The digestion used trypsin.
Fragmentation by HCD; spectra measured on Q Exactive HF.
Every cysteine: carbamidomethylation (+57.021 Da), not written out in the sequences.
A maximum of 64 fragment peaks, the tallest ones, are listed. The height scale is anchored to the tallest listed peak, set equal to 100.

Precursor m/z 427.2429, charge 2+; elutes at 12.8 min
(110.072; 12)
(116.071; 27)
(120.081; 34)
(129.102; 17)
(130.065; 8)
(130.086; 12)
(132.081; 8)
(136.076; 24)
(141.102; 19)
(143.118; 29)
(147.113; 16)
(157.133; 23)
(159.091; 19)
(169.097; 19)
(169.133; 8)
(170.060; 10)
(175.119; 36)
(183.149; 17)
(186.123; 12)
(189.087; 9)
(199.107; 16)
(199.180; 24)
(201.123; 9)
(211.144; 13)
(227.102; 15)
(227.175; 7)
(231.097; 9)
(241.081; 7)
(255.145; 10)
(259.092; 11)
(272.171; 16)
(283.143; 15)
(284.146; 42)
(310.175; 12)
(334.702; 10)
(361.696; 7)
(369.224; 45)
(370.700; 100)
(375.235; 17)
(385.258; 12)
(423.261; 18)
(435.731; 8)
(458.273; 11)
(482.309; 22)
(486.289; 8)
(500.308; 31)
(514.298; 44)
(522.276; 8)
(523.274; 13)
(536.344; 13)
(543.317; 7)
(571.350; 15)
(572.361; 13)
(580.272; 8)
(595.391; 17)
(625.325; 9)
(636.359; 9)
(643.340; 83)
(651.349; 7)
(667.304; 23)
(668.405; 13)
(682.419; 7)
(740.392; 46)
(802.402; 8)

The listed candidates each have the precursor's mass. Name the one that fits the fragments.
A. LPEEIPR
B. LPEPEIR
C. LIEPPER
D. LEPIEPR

LPEEIPR, option A.

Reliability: very strong
Matched peaks: 370.700 is y6^2, 643.340 is y5, 740.392 is y6, 514.298 is y4, 175.119 is y1, 183.149 is a2, 272.171 is y2, 211.144 is b2, 385.258 is y3, 255.145 is y2-17, 625.325 is y5-18, 361.696 is y6-18^2